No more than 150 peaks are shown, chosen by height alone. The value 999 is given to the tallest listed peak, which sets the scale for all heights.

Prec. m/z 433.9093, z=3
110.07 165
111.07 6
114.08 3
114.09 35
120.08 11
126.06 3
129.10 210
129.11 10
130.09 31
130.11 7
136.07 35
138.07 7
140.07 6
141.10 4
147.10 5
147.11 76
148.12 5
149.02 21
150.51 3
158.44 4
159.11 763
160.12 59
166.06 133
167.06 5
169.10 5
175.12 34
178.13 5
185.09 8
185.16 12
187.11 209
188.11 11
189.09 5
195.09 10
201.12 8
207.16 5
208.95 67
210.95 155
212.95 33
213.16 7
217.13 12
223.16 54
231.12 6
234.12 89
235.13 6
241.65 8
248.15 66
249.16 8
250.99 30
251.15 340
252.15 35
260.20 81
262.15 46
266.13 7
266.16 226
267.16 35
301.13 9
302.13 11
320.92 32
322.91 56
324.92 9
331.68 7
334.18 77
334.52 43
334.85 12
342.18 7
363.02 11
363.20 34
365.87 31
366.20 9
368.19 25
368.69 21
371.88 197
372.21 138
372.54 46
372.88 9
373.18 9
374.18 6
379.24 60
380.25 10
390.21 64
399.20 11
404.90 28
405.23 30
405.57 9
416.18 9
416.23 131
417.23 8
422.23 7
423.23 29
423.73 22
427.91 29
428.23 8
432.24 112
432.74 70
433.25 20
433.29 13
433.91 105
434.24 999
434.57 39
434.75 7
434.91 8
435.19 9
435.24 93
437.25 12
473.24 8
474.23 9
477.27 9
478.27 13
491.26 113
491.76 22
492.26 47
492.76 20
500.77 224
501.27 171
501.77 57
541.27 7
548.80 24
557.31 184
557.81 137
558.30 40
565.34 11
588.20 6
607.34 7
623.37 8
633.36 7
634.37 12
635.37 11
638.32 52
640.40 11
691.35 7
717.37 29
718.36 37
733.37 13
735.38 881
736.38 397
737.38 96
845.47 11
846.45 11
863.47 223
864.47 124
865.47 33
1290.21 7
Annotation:
| m/z | ion |
|---|---|
| 110.07 | immonium H |
| 111.07 | immonium H+i |
| 120.08 | immonium F |
| 129.11 | immonium R |
| 159.11 | a2 |
| 160.12 | a2+i |
| 169.10 | b2-18 |
| 175.12 | y1 |
| 185.16 | VI-28 internal |
| 187.11 | b2 |
| 188.11 | b2+i |
| 213.16 | VI internal |
| 223.16 | IH-28 internal |
| 251.15 | IH internal |
| 252.15 | IH internal+i |
| 262.15 | y2 |
| 266.16 | HK internal |
| 267.16 | HK internal+i |
| 334.18 | y8^3 |
| 334.52 | y8^3+i |
| 334.85 | y8^3+2i |
| 368.19 | y6^2 |
| 368.69 | y6^2+i |
| 371.88 | y9^3 |
| 372.21 | y9^3+i |
| 372.54 | y9^3+2i |
| 372.88 | y9^3+3i |
| 373.18 | y3-17 |
| 379.24 | IHK internal |
| 380.25 | IHK internal+i |
| 390.21 | y3 |
| 404.90 | y10^3 |
| 405.23 | b7^2 |
| 423.23 | y7-18^2 |
| 427.91 | p-18^3 |
| 428.23 | p-17^3 |
| 432.24 | y7^2 |
| 432.74 | y7^2+i |
| 433.91 | p^3 |
| 437.25 | b4 |
| 473.24 | y4-18 |
| 474.23 | y4-17 |
| 491.26 | y4 |
| 492.26 | y4+i |
| 500.77 | y8^2 |
| 501.27 | y8^2+i |
| 501.77 | y8^2+2i |
| 548.80 | y9-17^2 |
| 557.31 | y9^2 |
| 557.81 | y9^2+i |
| 565.34 | b5 |
| 638.32 | y5 |
| 717.37 | y6-18 |
| 735.38 | y6 |
| 736.38 | y6+i |
| 737.38 | y6+2i |
| 845.47 | y7-18 |
| 863.47 | y7 |
| 864.47 | y7+i |
| 865.47 | y7+2i |
Proposed peptide: SVIHKPFTQSR
Confidence: 99%
Intensity explained: 66%
Species: Homo sapiens

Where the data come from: The sample comes from Homo sapiens. Enzyme: trypsin. The experiment used HCD for fragmentation.